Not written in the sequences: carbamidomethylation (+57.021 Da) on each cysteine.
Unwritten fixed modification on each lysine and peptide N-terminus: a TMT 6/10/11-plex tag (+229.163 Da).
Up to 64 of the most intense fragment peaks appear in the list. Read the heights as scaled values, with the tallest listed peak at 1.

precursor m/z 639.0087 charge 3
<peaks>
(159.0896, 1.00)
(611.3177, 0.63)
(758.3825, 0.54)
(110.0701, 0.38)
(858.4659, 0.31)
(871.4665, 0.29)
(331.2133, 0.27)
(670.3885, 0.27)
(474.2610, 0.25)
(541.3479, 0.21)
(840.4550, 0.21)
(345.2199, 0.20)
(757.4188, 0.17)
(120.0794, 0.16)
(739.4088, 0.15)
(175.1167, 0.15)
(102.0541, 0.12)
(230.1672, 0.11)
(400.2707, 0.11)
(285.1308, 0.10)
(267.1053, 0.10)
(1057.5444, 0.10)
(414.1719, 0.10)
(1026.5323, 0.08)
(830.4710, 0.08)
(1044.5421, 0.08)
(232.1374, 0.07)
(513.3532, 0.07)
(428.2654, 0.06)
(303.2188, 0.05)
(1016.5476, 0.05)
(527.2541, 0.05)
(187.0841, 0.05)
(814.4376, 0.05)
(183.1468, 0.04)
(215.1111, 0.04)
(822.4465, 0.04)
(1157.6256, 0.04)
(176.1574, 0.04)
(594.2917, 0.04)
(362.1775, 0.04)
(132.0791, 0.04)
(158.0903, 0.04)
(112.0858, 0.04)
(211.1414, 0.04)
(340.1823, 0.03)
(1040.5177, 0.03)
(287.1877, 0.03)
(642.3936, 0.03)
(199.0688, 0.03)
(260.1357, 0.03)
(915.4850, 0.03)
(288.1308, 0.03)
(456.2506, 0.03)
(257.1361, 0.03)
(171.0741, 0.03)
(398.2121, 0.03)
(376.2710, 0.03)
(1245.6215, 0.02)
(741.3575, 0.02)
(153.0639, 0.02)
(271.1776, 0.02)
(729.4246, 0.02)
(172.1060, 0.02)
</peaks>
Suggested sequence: TPLESTWLFHEIGR
Match confidence: 99%
PTMs: only the fixed ones; Theoretical neutral mass: 1914.0202 Da; Precursor error: -8.3 ppm; Explained intensity: 94%; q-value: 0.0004; Source protein: Outer dynein arm-docking complex subunit 4 (NEMVEDRAFT_v1g99563, A7S020); Residues: 398-411; Residues whose order the peaks leave open: none
Peak assignments: {"y(1) +R": 175.1167, "y(2) +G": 232.1374, "y(3) +I": 345.2199, "y(4) +E": 474.2610, "y(5) +H": 611.3177, "y(6) +F": 758.3825, "y(7) +L": 871.4665, "y(8) +W": 1057.5444, "y(10) +ST": 1245.6215, "b(1) +T": 331.2133, "b(2) +P": 428.2654, "b(3) +L": 541.3479, "b(4) +E": 670.3885, "b(5) +S": 757.4188, "b(6) +T": 858.4659, "b(7) +W": 1044.5421, "b(8) +L": 1157.6256, "y(1)-NH3": 158.0903, "y(2)-NH3": 215.1111, "y(4)-H2O": 456.2506, "y(5)-NH3": 594.2917, "y(6)-NH3": 741.3575, "y(8)-NH3": 1040.5177, "b(5)-H2O": 739.4088, "b(6)-H2O": 840.4550, "b(7)-H2O": 1026.5323, "a(1)": 303.2188, "a(2)": 400.2707, "a(3)": 513.3532, "a(4)": 642.3936, "a(5)": 729.4246, "a(6)": 830.4710, "a(7)": 1016.5476, "PL-CO internal": 183.1468, "PL internal": 211.1414, "FH-CO internal": 257.1361, "TW-CO internal": 260.1357, "HE internal": 267.1053, "FH internal": 285.1308, "TW internal": 288.1308, "PLE internal": 340.1823, "LFH internal": 398.2121, "FHE internal": 414.1719, "LFHE internal": 527.2541, "immonium E": 102.0541, "immonium H": 110.0701, "immonium R-NH3": 112.0858, "immonium F": 120.0794, "immonium W": 159.0896, "cleaved tag": 230.1672}

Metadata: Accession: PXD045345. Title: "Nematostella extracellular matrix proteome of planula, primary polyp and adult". The analysed material came from Nematostella vectensis. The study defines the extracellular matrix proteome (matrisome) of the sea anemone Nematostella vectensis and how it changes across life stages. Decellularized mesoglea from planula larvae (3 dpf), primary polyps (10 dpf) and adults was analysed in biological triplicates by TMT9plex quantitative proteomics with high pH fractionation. Sample conditions: material: decellularized mesoglea (extracellular matrix). Digested with trypsin. Spectrometer: Q Exactive.